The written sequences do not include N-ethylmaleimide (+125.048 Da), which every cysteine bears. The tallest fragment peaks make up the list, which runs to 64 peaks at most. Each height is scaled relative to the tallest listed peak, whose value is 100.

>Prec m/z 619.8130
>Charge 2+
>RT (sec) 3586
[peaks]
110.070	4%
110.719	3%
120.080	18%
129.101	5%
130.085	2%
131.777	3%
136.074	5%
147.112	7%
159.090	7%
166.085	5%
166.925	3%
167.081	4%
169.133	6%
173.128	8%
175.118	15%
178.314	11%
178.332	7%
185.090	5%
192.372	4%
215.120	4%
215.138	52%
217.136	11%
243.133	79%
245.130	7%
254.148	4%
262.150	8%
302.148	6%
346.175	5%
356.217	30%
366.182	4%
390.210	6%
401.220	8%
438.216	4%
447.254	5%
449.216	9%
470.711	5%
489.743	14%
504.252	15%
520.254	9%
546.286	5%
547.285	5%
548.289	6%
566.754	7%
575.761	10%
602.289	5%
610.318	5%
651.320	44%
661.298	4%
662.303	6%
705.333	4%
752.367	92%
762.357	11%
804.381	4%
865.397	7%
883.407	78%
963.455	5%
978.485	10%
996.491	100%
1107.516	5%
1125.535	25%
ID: IELMTFNQSR
Est. probability: 99%
Mods: none; Formula: C53H87N15O17S; Calculated mass: 1237.6125 Da; Error: -0.9 ppm; Matched intensity: 73%; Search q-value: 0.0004
Peaks accounted for: 120.080 (Imm-F), 175.118 (y1), 215.138 (a2), 217.136 (internal LM-CO), 243.133 (b2), 245.130 (internal LM), 262.150 (y2), 356.217 (b3), 390.210 (y3), 489.743 (y8-H2O++), 504.252 (y4), 651.320 (y5), 752.367 (y6), 865.397 (y7-H2O), 883.407 (y7), 978.485 (y8-H2O), 996.491 (y8), 1107.516 (y9-H2O), 1125.535 (y9)

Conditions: The study covers Yarrowia lipolytica and Rhodotorula toruloides. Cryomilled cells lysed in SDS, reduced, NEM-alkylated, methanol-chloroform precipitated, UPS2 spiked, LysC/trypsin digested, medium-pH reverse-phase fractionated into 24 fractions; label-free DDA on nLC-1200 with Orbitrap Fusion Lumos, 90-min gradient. Conditions of this sample: strain: IFO0880; material: cells; method: label-free data-dependent acquisition, Orbitrap Fusion Lumos. Proteins were cut into peptides with trypsin. Fragmented by HCD.